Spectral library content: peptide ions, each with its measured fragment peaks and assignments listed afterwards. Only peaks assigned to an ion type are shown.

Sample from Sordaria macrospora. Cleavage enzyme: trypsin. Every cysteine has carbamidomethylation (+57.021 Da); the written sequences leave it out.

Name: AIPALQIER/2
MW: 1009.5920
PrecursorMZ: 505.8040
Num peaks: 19
70.064 89 imm(P)
86.097 59 imm(L/I)
102.055 1 imm(E)
141.102 45 int. PA-CO
157.133 86 a2
169.097 74 int. PA
175.119 22 y1
185.129 21 b2
242.149 2 int. LQ
282.181 17 b3
304.160 5 y2
410.240 4 int. PALQ
413.743 57 y7++
417.245 18 y3
528.272 3 y4-NH3
545.304 45 y4
658.389 100 y5
729.425 73 y6
826.478 89 y7
Certainty: secure

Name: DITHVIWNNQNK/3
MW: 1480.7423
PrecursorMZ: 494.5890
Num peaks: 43
110.071 17 imm(H)
129.102 38 y1-H2O
130.086 4 y1-NH3
147.113 5 y1
159.091 63 imm(W)
201.123 100 a2
209.139 2 int. HV-CO
211.118 4 int. TH-CO
229.118 7 b2
237.134 6 int. HV
239.114 38 int. TH
243.109 3 int. NQ
244.130 3 y2-NH3
261.156 11 y2
338.181 34 int. THV
357.151 3 int. NNQ
371.202 4 y3-H2O
372.188 8 y3-NH3
389.215 3 y3
393.679 3 y6-NH3++
439.229 5 a4
449.213 9 b4-H2O
451.264 9 int. ITHV
467.225 36 b4
486.228 8 y4-NH3
503.255 22 y4
538.298 12 a5
548.279 6 b5-H2O
566.293 62 b5
576.798 3 y9++
600.271 17 y5-NH3
617.299 35 y5
618.808 2 y10-NH3++
627.320 5 y10++
651.386 4 a6
661.362 3 b6-H2O
679.379 28 b6
786.351 15 y6-NH3
803.380 32 y6
899.435 9 y7-NH3
916.467 17 y7
998.503 9 y8-NH3
1015.531 16 y8
Certainty: secure